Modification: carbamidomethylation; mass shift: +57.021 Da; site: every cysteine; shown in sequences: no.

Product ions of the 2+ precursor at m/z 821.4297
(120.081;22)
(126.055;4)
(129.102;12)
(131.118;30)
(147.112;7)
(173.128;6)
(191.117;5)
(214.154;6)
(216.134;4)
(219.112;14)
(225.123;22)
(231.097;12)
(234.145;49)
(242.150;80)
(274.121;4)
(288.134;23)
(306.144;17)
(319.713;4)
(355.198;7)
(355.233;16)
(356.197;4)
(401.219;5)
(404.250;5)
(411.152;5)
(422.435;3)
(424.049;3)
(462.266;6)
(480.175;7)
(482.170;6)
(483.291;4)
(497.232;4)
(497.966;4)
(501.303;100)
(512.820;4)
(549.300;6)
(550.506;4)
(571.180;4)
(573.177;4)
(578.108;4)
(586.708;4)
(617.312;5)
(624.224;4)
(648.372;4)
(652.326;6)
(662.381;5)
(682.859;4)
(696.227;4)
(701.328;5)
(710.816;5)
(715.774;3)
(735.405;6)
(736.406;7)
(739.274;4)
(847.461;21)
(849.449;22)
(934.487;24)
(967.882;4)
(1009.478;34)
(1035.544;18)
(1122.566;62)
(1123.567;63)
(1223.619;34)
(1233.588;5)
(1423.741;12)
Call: AFSITSTSGQLSSLSR 0.99
Modifications: none; Chemical formula: C69H116N20O26; Error: +4.8 ppm; Explained intensity: 38%; Bonds covered: 10 of 15; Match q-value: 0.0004; Species: Saccharomyces cerevisiae; Measured neutral mass: 1640.845 Da
Peak assignments: 1123.567 y11 iso1; 1122.566 y11; 1223.619 y12; 934.487 y9; 288.134 b3-H2O; 120.081 immonium F; 847.461 y8; 1035.544 y10; 306.144 b3; 219.112 b2; 1423.741 y14; 462.266 y4; 549.300 y5; 191.117 a2; 401.219 b4-H2O; 662.381 y6

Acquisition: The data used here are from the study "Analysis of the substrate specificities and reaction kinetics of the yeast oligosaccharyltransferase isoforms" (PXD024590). The analysed material came from Saccharomyces cerevisiae. Sample details: strain: BY4742 derivative; material: purified oligosaccharyltransferase complex; genotype: OST3 complex only (ost6 deletion, OST3 overexpression, OST4-1D4 tag); extract: tryptic peptides, EndoH deglycosylated. Proteolytic enzyme: trypsin. Instrument = Q Exactive; fragmentation = HCD.